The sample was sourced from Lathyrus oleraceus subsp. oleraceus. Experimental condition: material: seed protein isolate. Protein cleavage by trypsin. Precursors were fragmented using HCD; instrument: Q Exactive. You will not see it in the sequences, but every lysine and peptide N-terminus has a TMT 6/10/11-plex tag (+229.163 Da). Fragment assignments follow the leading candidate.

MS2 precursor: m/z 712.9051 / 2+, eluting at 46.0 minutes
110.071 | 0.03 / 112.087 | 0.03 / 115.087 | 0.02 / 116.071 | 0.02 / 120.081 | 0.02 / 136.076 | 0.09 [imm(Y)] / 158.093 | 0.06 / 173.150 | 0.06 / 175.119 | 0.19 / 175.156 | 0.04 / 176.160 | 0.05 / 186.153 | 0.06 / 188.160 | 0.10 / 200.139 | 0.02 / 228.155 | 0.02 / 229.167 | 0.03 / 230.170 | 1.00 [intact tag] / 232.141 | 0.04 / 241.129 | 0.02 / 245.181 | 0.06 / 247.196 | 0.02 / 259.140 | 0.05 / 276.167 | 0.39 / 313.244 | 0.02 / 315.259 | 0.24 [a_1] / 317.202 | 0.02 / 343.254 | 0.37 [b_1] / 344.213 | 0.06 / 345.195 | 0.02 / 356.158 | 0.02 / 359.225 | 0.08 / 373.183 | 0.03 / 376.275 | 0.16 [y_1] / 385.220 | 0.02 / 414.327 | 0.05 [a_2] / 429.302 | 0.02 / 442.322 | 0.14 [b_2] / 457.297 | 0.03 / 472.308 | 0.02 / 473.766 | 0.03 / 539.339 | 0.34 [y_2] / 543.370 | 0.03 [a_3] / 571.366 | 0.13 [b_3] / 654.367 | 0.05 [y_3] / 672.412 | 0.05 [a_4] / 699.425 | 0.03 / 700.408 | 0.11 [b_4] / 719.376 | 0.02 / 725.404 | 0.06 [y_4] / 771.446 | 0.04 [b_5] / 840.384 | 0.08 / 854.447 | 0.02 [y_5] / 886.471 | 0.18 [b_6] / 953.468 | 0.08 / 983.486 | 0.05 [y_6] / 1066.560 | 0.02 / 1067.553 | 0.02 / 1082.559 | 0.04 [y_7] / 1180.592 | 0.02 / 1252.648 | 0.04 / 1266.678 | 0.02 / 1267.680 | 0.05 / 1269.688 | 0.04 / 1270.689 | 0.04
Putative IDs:
  LVEEADYK (prob. 99%)
Elemental formula: C59[13C]8H107N11[15N]2O20
Calculated monoisotopic mass: 1423.7964 Da
Error: -0.6 ppm
Backbone bonds with an ion: 7 of 7
Source protein: Eukaryotic translation initiation factor 3 30 kDa subunit (KIW84_013395, A0A9D5BJY4)
Taxon: Pisum sativum
Precursor neutral mass: 1423.796 Da